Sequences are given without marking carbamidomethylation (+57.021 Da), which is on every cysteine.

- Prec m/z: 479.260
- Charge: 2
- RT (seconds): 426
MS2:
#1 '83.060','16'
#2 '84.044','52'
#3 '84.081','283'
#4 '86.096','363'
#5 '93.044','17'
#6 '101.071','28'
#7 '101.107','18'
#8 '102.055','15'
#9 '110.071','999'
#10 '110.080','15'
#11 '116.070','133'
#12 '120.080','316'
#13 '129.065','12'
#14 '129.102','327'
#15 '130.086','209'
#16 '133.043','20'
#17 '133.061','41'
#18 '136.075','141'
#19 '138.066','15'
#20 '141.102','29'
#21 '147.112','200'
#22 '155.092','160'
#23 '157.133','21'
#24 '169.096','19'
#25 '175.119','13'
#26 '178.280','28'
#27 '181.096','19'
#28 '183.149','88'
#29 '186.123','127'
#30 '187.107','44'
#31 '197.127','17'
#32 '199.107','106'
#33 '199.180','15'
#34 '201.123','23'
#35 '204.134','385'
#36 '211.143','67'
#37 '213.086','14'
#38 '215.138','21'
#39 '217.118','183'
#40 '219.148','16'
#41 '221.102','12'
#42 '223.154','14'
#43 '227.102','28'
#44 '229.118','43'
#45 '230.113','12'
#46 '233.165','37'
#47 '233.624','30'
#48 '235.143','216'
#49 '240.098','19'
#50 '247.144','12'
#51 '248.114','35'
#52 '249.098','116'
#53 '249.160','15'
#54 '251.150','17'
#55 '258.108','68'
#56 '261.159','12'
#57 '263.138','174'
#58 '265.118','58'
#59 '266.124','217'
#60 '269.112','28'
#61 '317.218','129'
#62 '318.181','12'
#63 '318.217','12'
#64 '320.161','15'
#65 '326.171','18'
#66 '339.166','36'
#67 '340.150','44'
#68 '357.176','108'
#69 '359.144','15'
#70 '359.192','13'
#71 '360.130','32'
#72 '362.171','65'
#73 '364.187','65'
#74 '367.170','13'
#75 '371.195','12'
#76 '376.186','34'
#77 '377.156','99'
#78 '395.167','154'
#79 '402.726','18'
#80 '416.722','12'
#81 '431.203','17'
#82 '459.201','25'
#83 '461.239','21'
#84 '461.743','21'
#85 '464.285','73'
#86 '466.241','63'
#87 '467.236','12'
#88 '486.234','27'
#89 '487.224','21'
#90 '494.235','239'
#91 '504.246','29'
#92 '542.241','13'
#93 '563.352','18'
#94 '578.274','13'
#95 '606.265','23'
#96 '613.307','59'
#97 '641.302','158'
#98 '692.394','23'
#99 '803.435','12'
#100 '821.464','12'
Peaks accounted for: y1 147.112, y2 204.134, y3 317.218, y4 464.285, y5 563.352, y6 692.394, b2 266.124, b3 395.167, b4 494.235, b5 641.302, y1-H2O 129.102, y1-NH3 130.086, y2-H2O 186.123, y2-NH3 187.107, y7-NH3 803.435, b2-H2O 248.114, b2-NH3 249.098, b3-H2O 377.156, a3 367.170, a4 466.241, a5 613.307, int EV-CO 201.123, int VF-CO 219.148, int EV 229.118, int QE-CO 230.113, int FL-CO 233.165, int QE-H2O 240.098, int VF 247.144, int QE 258.108, int FL 261.159, int FLG 318.181, int QEV-H2O 339.166, int QEV 357.176, int EVF 376.186, int QEVF 504.246, imm. E-H2O 84.044, imm. K-NH3 84.081, imm. L/I 86.096, imm. Q 101.071, imm. K 101.107, imm. E 102.055, imm. H 110.071, imm. F 120.080
Leading candidate: HQEVFLGK 0.99
PTMs: none
Chemical formula: C44H68N12O12
Calculated monoisotopic mass: 956.5080 Da
Bond coverage: 6 of 7
Specificity: one end was not made by the enzyme
Residues the ladder does not order: H1-Q2

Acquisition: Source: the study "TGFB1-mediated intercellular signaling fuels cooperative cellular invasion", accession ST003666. Organism: Homo sapiens. The study asks how leader and follower cell subpopulations, isolated from a collectively invading cancer cell population by image-guided selection (SaGA), communicate during cooperative invasion. Conditioned media from the two subpopulations were compared by label-free proteomics to define differences in their secreted proteins. Experimental condition: material: conditioned medium; strain: follower subpopulation. Cleavage enzyme: trypsin. Acquired on Thermo Orbitrap Fusion Lumos Tribrid with HCD.